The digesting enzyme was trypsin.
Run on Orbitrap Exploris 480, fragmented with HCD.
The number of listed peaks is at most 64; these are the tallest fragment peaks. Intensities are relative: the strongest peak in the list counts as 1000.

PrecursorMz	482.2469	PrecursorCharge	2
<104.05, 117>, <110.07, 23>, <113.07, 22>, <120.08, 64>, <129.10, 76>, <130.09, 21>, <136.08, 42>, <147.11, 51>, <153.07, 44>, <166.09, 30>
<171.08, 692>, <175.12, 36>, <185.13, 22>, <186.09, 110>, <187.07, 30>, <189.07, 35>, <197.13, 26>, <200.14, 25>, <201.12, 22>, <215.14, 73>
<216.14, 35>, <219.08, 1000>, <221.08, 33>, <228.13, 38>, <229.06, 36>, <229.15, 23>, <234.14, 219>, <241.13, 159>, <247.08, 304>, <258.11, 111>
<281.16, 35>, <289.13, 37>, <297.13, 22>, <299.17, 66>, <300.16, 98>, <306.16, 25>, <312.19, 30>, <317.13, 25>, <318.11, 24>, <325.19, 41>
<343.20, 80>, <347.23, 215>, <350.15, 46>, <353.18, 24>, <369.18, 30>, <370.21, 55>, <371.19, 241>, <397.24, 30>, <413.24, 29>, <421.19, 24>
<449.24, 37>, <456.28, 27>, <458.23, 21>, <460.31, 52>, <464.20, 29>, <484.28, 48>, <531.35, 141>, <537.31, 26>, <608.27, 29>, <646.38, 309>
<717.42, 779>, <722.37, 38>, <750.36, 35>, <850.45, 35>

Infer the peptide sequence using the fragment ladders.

The precursor's neutral mass is 962.479 Da, given m/z 482.2469 and charge 2+.

y series, C-terminal residue first, counted from water plus a proton (19.018):
y1 147.11: +128.09 = K
y2 234.14: +87.03 = S
y3 347.23: +113.09 = L/I
y4 460.31: +113.08 = L/I
y5 531.35: +71.04 = A
y6 646.38: +115.03 = D
y7 717.42: +71.04 = A
MH+ minus the last y ion: 246.07 = a mass that would fit D + M

Beginning at a proton (1.007), read the b ions from the N-terminus:
b2 247.08: +246.07 = a mass that would fit D + M
b3 318.11: +71.03 = A

From these steps alone: <gap 246.07>ADALLSK. Leu and Ile weigh the same, so both are written L.

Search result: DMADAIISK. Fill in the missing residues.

The gap of 246.07 is DM, calculated 246.067.
Its calculated mass is 962.474 Da, and the precursor gives 962.479.

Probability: 0.99
Assignments: Imm-M 104.05; y1-H2O 129.10; y1-NH3 130.09; y1 147.11; int. AI 185.13; int. AD 187.07; int. IS 201.12; y2-H2O 216.14; a2 219.08; b2-H2O 229.06; y2 234.14; b2 247.08; int. ADA 258.11; int. DAI 300.16; b3 318.11; y3 347.23; int. ADAI 371.19; int. DAII 413.24; y4 460.31; y5 531.35; y6 646.38; y7 717.42